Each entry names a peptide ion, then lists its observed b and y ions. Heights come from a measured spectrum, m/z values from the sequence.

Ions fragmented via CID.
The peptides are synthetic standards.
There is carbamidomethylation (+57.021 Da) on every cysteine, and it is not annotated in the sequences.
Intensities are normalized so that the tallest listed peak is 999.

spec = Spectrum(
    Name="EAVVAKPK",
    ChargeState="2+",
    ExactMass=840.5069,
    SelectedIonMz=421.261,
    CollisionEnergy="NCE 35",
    peak_mz=np.array([201.09,244.17,300.16,321.22,356.74,372.26,399.22,443.30,542.37,641.43]),
    ab=np.array([428,143,428,428,428,428,428,856,999,714]),
    label=["b2+","y2+","b3+","y6++","y7++","y3+","b4+","y4+","y5+","y6+"]
)

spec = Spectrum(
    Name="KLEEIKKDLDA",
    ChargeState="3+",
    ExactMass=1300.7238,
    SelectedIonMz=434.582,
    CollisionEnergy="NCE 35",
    peak_mz=np.array([205.08,242.19,345.20,371.23,401.74,466.26,492.79,500.27,530.78,549.33,561.29,587.32,606.85,613.36,689.38]),
    ab=np.array([30,10,30,20,999,40,20,150,110,90,80,410,210,20,30]),
    label=["y2+","b2+","y6++","b3+","y7++","y8++","b8++","b4+","y9++","b9++","y5+","y10++","b10++","b5+","y6+"]
)

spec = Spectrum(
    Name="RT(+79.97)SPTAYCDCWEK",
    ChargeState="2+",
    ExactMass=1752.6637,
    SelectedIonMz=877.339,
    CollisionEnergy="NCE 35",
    peak_mz=np.array([276.16,338.12,347.65,425.15,429.18,449.17,462.23,522.21,566.71,616.74,622.27,623.25,665.27,694.29,708.78,737.29,739.77,799.29,804.29,857.36,897.32,1017.39,1060.39,1131.42,1132.41,1232.47,1292.44,1329.52,1416.56,1478.52,1597.57,1607.57]),
    ab=np.array([40,300,80,30,10,20,80,60,10,30,999,300,20,180,30,140,30,40,110,260,220,130,270,100,539,50,70,430,539,60,20,160]),
    label=["y2+","b2+","b6++","b3+","b7++","y6++","y3+","b4+","b9++","y9++","y4+","b5+","y10++","b6+","y11++","y5+","b11++","y12++","b12++","b7+","y6+","b8+","y7+","y8+","b9+","y9+","b10+","y10+","y11+","b11+","y12+","b12+"]
)